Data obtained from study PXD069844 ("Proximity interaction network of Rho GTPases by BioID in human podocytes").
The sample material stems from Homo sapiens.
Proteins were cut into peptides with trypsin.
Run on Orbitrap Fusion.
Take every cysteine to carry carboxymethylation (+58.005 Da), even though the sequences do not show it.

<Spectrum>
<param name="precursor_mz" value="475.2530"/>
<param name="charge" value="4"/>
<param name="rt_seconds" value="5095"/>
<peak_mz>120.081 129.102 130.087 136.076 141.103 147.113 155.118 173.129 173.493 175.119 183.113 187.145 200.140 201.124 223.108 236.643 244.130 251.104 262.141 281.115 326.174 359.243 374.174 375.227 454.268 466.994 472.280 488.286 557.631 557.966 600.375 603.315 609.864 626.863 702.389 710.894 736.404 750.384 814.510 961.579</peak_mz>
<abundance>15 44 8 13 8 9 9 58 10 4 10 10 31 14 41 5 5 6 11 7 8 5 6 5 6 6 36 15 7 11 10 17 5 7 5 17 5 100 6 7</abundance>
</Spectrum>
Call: NISYSDKEFTIKPLDK (almost certain)
Molecular formula: C86H136N20O28 | Calculated mass: 1896.9833 Da | Precursor mass error: -0.2 ppm | Share of listed intensity explained: 43% | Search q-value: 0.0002 | From protein: Merlin (NF2, P35240) | Organism: Homo sapiens | Order taken from the database: N1-I2, S3-Y4, S5-D6, K7-E8, T10-I11
Peak annotations: 147.113 y1; 262.141 y2; 375.227 y3; 472.280 y4; 236.643 y4^2+; 600.375 y5; 814.510 y7; 961.579 y8; 609.864 y10^2+; 710.894 y12^2+; 557.631 y14^3+; 129.102 y1-18; 130.087 y1-17; 244.130 y2-18; 454.268 y4-18; 200.140 a2; 326.174 int PLD; 120.081 imm F; 136.076 imm Y; 557.966 y14^3+ isotope
Probable second peptide in the scan: TVFDEAIR, 2+, precursor 475.75. Ions: 175.119 y1; 201.124 b2; 359.243 y3; 488.286 y4; 603.315 y5; 750.384 y6